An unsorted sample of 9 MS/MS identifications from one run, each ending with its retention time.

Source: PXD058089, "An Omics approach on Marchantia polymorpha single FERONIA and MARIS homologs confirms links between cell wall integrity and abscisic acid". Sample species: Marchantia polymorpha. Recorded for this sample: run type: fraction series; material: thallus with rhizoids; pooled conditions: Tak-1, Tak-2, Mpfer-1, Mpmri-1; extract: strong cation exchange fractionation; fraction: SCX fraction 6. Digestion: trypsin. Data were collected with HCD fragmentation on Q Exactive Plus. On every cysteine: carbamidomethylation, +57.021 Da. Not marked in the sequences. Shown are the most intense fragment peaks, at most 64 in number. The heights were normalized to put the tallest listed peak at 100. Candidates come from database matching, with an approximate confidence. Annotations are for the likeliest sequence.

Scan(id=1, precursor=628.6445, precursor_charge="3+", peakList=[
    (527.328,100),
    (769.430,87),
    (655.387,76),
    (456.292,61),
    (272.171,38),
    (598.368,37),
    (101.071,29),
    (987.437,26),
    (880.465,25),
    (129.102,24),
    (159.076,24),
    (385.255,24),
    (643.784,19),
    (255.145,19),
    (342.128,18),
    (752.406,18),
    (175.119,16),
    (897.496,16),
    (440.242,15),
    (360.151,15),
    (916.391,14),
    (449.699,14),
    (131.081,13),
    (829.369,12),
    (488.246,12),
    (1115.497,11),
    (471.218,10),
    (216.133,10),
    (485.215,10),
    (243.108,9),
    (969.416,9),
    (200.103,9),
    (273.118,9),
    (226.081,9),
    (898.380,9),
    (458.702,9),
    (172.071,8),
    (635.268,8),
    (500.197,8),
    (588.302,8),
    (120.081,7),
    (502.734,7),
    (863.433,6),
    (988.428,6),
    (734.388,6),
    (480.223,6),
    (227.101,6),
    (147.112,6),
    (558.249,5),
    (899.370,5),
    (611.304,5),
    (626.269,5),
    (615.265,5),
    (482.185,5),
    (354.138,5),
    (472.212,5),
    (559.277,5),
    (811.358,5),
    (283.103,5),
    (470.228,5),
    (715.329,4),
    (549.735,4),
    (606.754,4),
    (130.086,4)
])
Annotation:
175.12 y1
272.17 y2
385.26 y3
456.29 y4
527.33 y5
598.37 y6
655.39 y7
769.43 y8
897.50 y9
863.43 y17++
159.08 b2
273.12 b3
360.15 b4
488.25 b5
829.37 b8
916.39 b9
458.70 b9++
987.44 b10
1115.50 b11
558.25 b11++
615.27 b12++
643.78 b13++
255.15 y2-NH3
752.41 y8-NH3
880.47 y9-NH3
470.23 b5-H2O
471.22 b5-NH3
811.36 b8-H2O
898.38 b9-H2O
899.37 b9-NH3
449.70 b9-H2O++
969.42 b10-H2O
485.22 b10-H2O++
549.74 b11-NH3++
606.75 b12-NH3++
635.27 b13-NH3++
131.08 a2
172.07 int(GN)
200.10 int(AQ)
216.13 int(SK)
227.10 int(PE)
243.11 int(QN)
342.13 int(PED)
500.20 int(PEDSA)
101.07 Imm-Q
Best match: TGNSKPEDSAQNGAAALPR [99%]
Elution time: 35.3 minutes

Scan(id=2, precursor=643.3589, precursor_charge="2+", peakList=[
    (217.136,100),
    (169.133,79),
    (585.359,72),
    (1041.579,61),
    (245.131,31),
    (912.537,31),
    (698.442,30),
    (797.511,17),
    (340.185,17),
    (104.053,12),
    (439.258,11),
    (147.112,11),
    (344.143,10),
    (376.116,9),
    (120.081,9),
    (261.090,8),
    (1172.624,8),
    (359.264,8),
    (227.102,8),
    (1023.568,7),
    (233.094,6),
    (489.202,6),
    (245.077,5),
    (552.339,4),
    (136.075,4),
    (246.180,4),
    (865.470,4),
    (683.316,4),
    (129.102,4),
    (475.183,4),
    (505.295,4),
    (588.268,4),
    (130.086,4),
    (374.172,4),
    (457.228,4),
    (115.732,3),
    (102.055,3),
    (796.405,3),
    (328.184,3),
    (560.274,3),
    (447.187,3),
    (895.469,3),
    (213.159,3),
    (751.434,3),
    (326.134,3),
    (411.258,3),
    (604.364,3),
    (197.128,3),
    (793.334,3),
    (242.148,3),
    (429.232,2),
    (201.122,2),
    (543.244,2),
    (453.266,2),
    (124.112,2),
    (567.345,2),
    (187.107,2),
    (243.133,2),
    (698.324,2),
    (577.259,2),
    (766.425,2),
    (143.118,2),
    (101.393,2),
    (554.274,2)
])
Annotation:
147.11 y1
246.18 y2
359.26 y3
585.36 y5
698.44 y6
797.51 y7
912.54 y8
1041.58 y9
1172.62 y10
245.13 b2
374.17 b3
489.20 b4
588.27 b5
129.10 y1-H2O
130.09 y1-NH3
567.35 y5-H2O
1023.57 y9-H2O
217.14 a2
560.27 a5
213.16 int(VL)
227.10 int(PE)
233.09 int(ME-CO)
243.13 int(EL)
245.08 int(ED)
261.09 int(ME)
326.13 int(EDV-H2O)
328.18 int(DVL)
340.19 int(LPE)
344.14 int(EDV)
376.12 int(MED)
453.27 int(LPEL)
457.23 int(EDVL)
475.18 int(MEDV)
102.06 Imm-E
104.05 Imm-M
Best match: LMEDVLPELVK [99%]
Elution time: 85.9 minutes

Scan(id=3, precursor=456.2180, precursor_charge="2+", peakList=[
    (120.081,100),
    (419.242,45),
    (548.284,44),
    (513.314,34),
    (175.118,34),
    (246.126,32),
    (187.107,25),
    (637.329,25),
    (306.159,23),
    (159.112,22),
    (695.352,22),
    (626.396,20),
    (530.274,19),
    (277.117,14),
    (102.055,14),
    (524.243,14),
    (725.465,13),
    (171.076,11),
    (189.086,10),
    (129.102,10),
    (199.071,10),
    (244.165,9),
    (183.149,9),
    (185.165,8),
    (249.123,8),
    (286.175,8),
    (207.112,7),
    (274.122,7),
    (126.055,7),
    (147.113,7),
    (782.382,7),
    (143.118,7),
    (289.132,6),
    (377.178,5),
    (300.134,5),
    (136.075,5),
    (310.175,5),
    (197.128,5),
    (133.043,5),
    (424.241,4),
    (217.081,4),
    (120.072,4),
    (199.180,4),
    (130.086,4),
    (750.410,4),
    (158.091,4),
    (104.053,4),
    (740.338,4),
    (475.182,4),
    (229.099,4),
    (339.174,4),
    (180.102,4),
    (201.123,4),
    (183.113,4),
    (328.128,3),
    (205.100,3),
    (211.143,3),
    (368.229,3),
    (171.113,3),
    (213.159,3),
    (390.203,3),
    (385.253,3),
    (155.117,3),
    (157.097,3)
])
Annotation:
175.12 y1
306.16 y2
419.24 y3
548.28 y4
695.35 y5
782.38 y6
217.08 b2
158.09 y1-NH3
289.13 y2-NH3
530.27 y4-H2O
339.17 y5-H2O++
199.07 b2-H2O
475.18 b4-H2O
102.06 a1
189.09 a2
249.12 int(FE-CO)
277.12 int(FE)
390.20 int(FEL)
104.05 Imm-M
120.08 Imm-F
Best match: ESFELMR [99%]
Elution time: 58.4 minutes

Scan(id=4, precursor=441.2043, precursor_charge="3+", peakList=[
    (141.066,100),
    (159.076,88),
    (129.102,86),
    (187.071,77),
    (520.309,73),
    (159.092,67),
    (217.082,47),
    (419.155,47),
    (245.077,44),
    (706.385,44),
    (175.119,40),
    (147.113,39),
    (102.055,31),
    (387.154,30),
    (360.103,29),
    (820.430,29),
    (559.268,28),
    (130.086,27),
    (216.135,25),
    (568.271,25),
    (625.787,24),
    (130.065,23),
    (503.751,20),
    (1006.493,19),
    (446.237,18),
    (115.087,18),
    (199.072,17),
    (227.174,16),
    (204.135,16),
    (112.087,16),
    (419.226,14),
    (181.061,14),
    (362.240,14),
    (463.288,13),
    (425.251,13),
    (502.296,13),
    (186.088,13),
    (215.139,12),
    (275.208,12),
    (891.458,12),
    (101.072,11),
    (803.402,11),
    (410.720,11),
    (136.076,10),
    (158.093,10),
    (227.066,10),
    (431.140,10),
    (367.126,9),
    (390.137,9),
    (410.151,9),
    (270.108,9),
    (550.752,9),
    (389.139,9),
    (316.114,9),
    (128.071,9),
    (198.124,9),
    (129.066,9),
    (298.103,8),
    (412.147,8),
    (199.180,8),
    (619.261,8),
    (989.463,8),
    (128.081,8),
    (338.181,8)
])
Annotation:
147.11 y1
275.21 y2
362.24 y3
463.29 y4
520.31 y5
706.39 y6
820.43 y7
410.72 y7++
446.24 y8++
1006.49 y9
503.75 y9++
568.27 y10++
625.79 y11++
187.07 b2
316.11 b3
431.14 b4
129.10 y1-H2O
130.09 y1-NH3
502.30 y5-H2O
803.40 y7-NH3
989.46 y9-NH3
559.27 y10-H2O++
298.10 b3-H2O
159.08 a2
158.09 int(AN-CO)
186.09 int(AN)
198.12 int(SK-H2O)
216.14 int(SK)
217.08 int(DE-CO)
227.07 int(DE-H2O)
245.08 int(DE)
360.10 int(DED)
102.06 Imm-E
159.09 Imm-W
Best match: ADEDANWGTSKK [99%]
Elution time: 18.4 minutes

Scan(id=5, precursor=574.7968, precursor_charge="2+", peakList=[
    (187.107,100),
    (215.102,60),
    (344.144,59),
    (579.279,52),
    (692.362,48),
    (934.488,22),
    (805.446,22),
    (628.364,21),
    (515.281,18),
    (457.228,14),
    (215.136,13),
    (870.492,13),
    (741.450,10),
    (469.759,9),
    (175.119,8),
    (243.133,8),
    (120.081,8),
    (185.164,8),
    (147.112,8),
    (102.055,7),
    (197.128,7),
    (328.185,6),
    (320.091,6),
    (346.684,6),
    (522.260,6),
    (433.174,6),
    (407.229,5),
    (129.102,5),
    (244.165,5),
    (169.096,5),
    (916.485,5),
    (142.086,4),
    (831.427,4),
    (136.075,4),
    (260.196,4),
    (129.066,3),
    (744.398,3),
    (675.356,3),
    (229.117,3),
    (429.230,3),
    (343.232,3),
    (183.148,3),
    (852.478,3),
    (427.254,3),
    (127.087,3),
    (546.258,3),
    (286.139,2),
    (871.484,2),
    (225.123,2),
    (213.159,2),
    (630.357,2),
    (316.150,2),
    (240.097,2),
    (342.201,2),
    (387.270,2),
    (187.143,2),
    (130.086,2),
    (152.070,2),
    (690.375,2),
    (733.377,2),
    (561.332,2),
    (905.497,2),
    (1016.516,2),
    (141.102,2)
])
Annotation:
147.11 y1
260.20 y2
407.23 y3
522.26 y4
579.28 y5
692.36 y6
346.68 y6++
805.45 y7
934.49 y8
215.10 b2
344.14 b3
457.23 b4
129.10 y1-H2O
130.09 y1-NH3
343.23 y3-CH4SO
515.28 y5-CH4SO
628.36 y6-CH4SO
741.45 y7-CH4SO
870.49 y8-CH4SO
916.49 y8-H2O
187.11 a2
316.15 a3
429.23 a4
215.14 int(EI-CO)
225.12 int(EI-H2O)
229.12 int(VE)
243.13 int(EI)
286.14 int(LGD)
320.09 int(GDM[Oxidation])
342.20 int(VEI)
433.17 int(LGDM[Oxidation])
102.06 Imm-E
Best match: DVEILGDM[Oxidation]LK [99%]
Elution time: 75.0 minutes

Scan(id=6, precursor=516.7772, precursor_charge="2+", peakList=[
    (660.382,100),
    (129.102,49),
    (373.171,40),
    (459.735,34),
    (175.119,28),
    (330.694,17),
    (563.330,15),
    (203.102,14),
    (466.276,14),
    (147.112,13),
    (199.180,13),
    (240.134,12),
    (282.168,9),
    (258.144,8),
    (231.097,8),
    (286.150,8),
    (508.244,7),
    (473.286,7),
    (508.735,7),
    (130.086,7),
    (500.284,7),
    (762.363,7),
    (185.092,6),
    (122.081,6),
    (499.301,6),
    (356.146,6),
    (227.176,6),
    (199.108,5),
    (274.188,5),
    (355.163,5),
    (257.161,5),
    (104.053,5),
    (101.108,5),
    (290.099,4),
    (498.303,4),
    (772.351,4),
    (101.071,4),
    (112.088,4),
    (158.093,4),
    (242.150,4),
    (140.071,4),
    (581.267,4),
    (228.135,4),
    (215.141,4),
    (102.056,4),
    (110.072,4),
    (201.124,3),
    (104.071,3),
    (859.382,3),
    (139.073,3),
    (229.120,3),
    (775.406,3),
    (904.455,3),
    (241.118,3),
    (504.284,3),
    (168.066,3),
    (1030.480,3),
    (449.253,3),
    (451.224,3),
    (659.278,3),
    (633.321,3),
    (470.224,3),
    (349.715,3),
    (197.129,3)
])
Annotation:
175.12 y1
466.28 y4
563.33 y5
282.17 y5++
660.38 y6
330.69 y6++
775.41 y7
904.46 y8
258.14 b2
373.17 b3
470.22 b4
158.09 y1-NH3
449.25 y4-NH3
240.13 b2-H2O
241.12 b2-NH3
355.16 b3-H2O
356.15 b3-NH3
101.11 a1
102.06 Imm-E
112.09 Imm-R-NH3
Best match: KEDPPPPPR [99%]
Elution time: 13.5 minutes

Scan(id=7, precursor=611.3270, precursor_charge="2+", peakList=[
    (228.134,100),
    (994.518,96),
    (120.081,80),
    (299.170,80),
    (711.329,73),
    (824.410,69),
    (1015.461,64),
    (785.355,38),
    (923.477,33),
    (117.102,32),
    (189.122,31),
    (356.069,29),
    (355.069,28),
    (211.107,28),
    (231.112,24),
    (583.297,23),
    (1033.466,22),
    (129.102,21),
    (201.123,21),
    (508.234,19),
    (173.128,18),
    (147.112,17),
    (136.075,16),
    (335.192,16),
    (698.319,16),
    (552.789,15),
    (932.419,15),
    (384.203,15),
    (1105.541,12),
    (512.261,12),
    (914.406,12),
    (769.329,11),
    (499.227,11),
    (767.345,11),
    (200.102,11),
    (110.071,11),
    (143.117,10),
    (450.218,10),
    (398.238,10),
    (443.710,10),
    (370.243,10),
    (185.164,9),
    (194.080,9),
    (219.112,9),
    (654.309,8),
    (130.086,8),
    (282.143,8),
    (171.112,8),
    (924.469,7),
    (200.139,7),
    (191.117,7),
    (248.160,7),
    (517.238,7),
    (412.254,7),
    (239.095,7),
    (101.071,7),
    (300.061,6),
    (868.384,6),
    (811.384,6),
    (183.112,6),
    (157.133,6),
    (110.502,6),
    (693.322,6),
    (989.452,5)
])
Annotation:
147.11 y1
248.16 y2
335.19 y3
450.22 y4
654.31 y6
711.33 y7
824.41 y8
923.48 y9
994.52 y10
228.13 b2
299.17 b3
398.24 b4
129.10 y1-H2O
130.09 y1-NH3
693.32 y7-H2O
1105.54 y11-NH3
552.79 y11-H2O++
211.11 b2-NH3
282.14 b3-NH3
200.14 a2
370.24 a4
143.12 int(AV-CO)
171.11 int(AV)
200.10 int(QA)
412.25 int(QAVL)
101.07 Imm-Q
120.08 Imm-F
Best match: VQAVLGGFDSTK [99%]
Looks chimeric with: FVHGAADSFTVA [z=2] - y2 189.12, b3 384.20, b5 512.26, b6 583.30, b7 698.32, b8 785.36, b9 932.42, b10 1033.47
Elution time: 60.4 minutes

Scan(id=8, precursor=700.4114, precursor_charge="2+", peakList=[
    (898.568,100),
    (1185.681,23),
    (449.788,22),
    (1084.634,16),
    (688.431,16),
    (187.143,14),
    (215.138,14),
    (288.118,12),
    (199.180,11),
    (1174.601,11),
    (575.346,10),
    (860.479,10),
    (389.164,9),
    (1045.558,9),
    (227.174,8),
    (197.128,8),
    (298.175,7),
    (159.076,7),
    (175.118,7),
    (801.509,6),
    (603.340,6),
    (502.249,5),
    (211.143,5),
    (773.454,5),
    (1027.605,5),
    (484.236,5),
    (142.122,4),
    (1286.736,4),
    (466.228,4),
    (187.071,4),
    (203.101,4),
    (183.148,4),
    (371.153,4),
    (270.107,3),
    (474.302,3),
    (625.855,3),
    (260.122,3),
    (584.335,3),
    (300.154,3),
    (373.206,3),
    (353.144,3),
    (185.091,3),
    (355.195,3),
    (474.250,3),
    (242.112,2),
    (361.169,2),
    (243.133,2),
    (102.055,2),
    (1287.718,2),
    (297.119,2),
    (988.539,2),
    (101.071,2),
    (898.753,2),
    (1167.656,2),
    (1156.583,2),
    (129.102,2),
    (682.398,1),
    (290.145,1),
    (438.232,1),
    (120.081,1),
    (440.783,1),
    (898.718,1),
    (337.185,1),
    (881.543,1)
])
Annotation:
175.12 y1
474.30 y4
575.35 y5
688.43 y6
801.51 y7
898.57 y8
449.79 y8++
1027.61 y9
1084.63 y10
1185.68 y11
1286.74 y12
215.14 b2
373.21 b4
502.25 b5
881.54 y8-NH3
440.78 y8-H2O++
584.34 y11-H2O++
197.13 b2-H2O
298.18 b3-H2O
355.20 b4-H2O
484.24 b5-H2O
187.14 a2
474.25 a5
159.08 int(TG)
183.15 int(PI-CO)
185.09 int(TT-H2O)
187.07 int(GE)
199.18 int(IL-CO)
203.10 int(TT)
211.14 int(PI)
227.17 int(IL)
242.11 int(TTG-H2O)
260.12 int(TTG)
270.11 int(TGE-H2O)
288.12 int(TGE)
389.16 int(TTGE)
102.06 Imm-E
Best match: ITTGEPILTTVVR [99%]
Elution time: 77.0 minutes

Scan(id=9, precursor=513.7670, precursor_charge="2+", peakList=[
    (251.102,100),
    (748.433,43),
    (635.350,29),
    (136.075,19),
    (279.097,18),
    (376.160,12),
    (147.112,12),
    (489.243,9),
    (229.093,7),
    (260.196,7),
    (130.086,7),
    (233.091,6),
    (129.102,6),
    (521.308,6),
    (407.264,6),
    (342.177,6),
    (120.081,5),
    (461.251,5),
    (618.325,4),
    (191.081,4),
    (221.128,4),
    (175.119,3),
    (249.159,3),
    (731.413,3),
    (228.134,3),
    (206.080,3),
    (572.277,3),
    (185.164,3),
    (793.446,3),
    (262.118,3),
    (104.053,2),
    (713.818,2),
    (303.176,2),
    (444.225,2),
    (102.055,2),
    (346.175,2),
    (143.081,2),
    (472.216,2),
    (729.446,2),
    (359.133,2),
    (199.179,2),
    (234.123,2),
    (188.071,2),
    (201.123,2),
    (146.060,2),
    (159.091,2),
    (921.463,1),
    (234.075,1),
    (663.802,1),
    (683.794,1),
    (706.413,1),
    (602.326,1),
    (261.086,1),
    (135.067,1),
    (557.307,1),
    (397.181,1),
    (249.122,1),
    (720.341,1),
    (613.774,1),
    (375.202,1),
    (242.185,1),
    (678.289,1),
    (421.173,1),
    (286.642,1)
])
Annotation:
147.11 y1
260.20 y2
407.26 y3
521.31 y4
635.35 y5
748.43 y6
279.10 b2
129.10 y1-H2O
130.09 y1-NH3
242.19 y2-H2O
618.33 y5-NH3
731.41 y6-NH3
261.09 b2-H2O
251.10 a2
228.13 int(IN)
229.09 int(NN)
234.12 int(NF-CO)
262.12 int(NF)
342.18 int(INN)
375.20 int(NFL)
376.16 int(NNF)
489.24 int(INNF)
120.08 Imm-F
136.08 Imm-Y
Best match: DYINNFLK [99%]
Elution time: 79.0 minutes